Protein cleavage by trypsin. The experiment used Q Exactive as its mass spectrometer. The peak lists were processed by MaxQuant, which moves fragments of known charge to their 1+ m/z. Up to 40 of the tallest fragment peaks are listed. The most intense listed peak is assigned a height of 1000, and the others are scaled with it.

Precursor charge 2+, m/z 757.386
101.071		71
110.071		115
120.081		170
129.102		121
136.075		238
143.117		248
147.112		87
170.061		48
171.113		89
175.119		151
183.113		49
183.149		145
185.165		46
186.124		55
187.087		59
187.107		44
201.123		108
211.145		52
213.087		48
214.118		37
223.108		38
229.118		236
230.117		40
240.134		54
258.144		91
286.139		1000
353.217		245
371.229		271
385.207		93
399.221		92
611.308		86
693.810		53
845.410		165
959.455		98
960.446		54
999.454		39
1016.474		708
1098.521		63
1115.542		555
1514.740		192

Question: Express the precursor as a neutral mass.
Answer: By the relation M = (m/z − 1.00728) × 2, M is 1512.757 Da.

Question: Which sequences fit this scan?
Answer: IDGIVGNSFSSYVR
Est. probability: 99%
Other candidates: none close

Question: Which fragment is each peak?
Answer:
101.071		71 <?>
110.071		115 <?>
120.081		170 <Imm-F>
129.102		121 <?>
136.075		238 <Imm-Y>
143.117		248 <internal GI-28>
147.112		87 <?>
170.061		48 <?>
171.113		89 <internal GI>
175.119		151 <y1>
183.113		49 <?>
183.149		145 <?>
185.165		46 <?>
186.124		55 <?>
187.087		59 <?>
187.107		44 <?>
201.123		108 <a2>
211.145		52 <?>
213.087		48 <?>
214.118		37 <?>
223.108		38 <?>
229.118		236 <b2>
230.117		40 <?>
240.134		54 <?>
258.144		91 <a3>
286.139		1000 <b3>
353.217		245 <?>
371.229		271 <a4>
385.207		93 <internal DGIV>
399.221		92 <b4>
611.308		86 <y5>
693.810		53 <?>
845.410		165 <y7>
959.455		98 <y8>
960.446		54 <?>
999.454		39 <y9-17>
1016.474		708 <y9>
1098.521		63 <y10-17>
1115.542		555 <y10>
1514.740		192 <?>

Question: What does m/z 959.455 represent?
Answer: m/z 959.455 = y8; the last 8 residues (NSFSSYVR), charge 1+.